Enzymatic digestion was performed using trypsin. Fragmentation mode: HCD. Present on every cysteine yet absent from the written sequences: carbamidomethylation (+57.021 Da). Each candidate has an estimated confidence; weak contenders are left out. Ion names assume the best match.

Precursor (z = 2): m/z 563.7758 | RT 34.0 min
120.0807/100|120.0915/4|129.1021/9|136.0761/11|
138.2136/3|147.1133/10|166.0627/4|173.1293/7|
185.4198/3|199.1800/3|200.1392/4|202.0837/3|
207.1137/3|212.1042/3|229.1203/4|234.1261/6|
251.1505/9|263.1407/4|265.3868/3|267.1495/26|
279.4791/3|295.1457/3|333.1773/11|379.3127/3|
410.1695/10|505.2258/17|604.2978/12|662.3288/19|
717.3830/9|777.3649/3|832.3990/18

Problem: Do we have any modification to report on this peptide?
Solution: None to report.

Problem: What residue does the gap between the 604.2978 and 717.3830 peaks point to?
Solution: Observed difference: 113.0852. Matching residue: leucine or isoleucine (L/I). Residue mass: 113.0841.

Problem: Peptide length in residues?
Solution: The peptide has 10 residues.

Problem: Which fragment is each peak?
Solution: 147.1133: y1 | 333.1773: y3 | 505.2258: y5 | 604.2978: y6 | 717.3830: y7 | 832.3990: y8 | 295.1457: b2 | 410.1695: b3 | 129.1021: y1-H2O | 267.1495: a2 | 229.1203: int. DL | 120.0807: F immonium

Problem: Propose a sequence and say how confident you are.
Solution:
1. FFDLVGDGEK, probability 99%

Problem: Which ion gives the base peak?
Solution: The signal at m/z 120.0807 corresponds to F immonium, namely the immonium ion of phenylalanine.

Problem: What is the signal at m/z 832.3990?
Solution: For m/z 832.3990, the assignment is y8: the last 8 residues (DLVGDGEK), charge 1+.

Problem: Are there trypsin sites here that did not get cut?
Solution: Missed sites: 0.

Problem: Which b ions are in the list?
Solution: b2 and b3.